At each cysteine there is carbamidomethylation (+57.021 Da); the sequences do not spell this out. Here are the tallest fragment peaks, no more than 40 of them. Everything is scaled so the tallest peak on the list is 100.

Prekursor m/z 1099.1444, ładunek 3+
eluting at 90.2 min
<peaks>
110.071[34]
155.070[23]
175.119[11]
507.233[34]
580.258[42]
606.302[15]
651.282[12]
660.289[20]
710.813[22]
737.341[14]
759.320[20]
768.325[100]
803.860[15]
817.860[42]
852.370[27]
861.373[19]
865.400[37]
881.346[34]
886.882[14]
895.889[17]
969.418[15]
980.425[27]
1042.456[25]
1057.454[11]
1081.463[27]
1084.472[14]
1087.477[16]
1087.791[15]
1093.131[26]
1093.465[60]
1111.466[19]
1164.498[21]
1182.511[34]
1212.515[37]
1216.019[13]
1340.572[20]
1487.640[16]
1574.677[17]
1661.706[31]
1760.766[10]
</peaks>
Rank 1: RGHNDGEDSLTHTDVSSFQTMDQMVSNMR
Estimated confidence: 0.99
Elemental formula: C131H207N43O51S3 | Calculated monoisotopic mass: 3294.4088 Da | Precursor mass error: +0.8 ppm | Backbone bonds with an ion: 19 of 28 | Protein match: Myeloid leukemia factor 1 (MLF1, P58340) | Residues: 55-83 | Species: Homo sapiens | Precursor neutral mass: 3294.411 Da | Stretches of unproven order: R1-D5, G6-D8, S9-L10, S26-M28
Ion assignments: 175.119 y1; 507.233 y4; 606.302 y5; 737.341 y6; 865.400 y7; 980.425 y8; 1111.466 y9; 1212.515 y10; 1340.572 y11; 1487.640 y12; 1574.677 y13; 1661.706 y14; 1760.766 y15; 1057.454 y18(2+); 580.258 b5; 881.346 b8; 1081.463 b10; 1182.511 b11; 660.289 b12(2+); 710.813 b13(2+); 768.325 b14(2+); 817.860 b15(2+); 861.373 b16(2+); 1042.456 b19(2+); 1216.019 b22(2+); 1164.498 b11-H2O; 651.282 b12-H2O(2+); 759.320 b14-H2O(2+); 852.370 b16-H2O(2+); 895.889 b17-H2O(2+); 969.418 b18-H2O(2+); 1084.472 b20-NH3(2+); 1093.131 prec-H2O(3+); 1093.465 prec-NH3(3+); 110.071 H immonium

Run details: Material from Homo sapiens was analysed. Experimental condition: material: ejaculated spermatozoa. The digest was prepared with trypsin. These are HCD spectra.